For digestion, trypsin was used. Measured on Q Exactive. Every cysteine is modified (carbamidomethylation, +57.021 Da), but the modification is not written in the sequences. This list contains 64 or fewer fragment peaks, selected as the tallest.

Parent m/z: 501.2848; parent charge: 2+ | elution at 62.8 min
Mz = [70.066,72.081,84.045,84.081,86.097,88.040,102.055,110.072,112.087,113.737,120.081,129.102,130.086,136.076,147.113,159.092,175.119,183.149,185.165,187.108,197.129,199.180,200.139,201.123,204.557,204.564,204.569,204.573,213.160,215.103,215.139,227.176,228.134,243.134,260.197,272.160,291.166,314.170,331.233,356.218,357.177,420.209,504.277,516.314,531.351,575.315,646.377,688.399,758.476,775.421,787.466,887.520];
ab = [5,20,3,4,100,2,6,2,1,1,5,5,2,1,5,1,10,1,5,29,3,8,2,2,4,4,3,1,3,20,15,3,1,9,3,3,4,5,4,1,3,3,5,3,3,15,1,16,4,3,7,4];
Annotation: 175.12 -> y1, 504.28 -> y4, 575.32 -> y5, 688.40 -> y6, 787.47 -> y7, 215.10 -> b2, 314.17 -> b3, 88.04 -> a1, 187.11 -> a2, 185.17 -> internal VL-CO, 201.12 -> internal SL, 213.16 -> internal VL, 215.14 -> internal LE-CO, 243.13 -> internal LE, 272.16 -> internal LAS, 72.08 -> V immonium, 84.05 -> E-H2O immonium, 86.10 -> L/I immonium, 102.06 -> E immonium, 112.09 -> R-NH3 immonium
Peptide call: DVVLASLER
Est. probability: 98%
Mods: none | Chemical formula: C43H76N12O15 | Backbone bonds with an ion: 5 of 8 | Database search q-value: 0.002 | Measured neutral mass: 1000.555 Da